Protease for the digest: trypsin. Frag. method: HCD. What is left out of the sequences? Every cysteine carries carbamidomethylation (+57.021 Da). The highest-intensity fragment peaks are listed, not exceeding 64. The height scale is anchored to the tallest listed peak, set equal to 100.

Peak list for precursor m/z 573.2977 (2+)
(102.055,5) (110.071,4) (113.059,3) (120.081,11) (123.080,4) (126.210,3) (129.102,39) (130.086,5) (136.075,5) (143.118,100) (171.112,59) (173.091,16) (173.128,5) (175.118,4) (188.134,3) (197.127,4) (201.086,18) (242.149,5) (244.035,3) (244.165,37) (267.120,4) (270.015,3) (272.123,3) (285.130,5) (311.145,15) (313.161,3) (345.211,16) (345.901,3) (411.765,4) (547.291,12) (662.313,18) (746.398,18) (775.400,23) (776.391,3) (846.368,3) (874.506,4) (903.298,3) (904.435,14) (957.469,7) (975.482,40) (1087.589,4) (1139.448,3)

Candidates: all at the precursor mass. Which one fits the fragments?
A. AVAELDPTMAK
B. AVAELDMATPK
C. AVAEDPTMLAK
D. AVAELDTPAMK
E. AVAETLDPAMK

Pick B, AVAELDMATPK. Matched b and y ions: 7 for A, 9 for B, 5 for C, 7 for D and 5 for E.

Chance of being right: 99%
Annotation: a2 at 143.118 | b2 at 171.112 | y9 at 975.482 | y1-H2O at 129.102 | y2 at 244.165 | y7 at 775.400 | internal-AE at 201.086 | y6 at 662.313 | y3 at 345.211 | internal-AT at 173.091 | y8 at 904.435 | y5 at 547.291 | y9-H2O at 957.469 | b3 at 242.149 | imm(E) at 102.055 | y1-NH3 at 130.086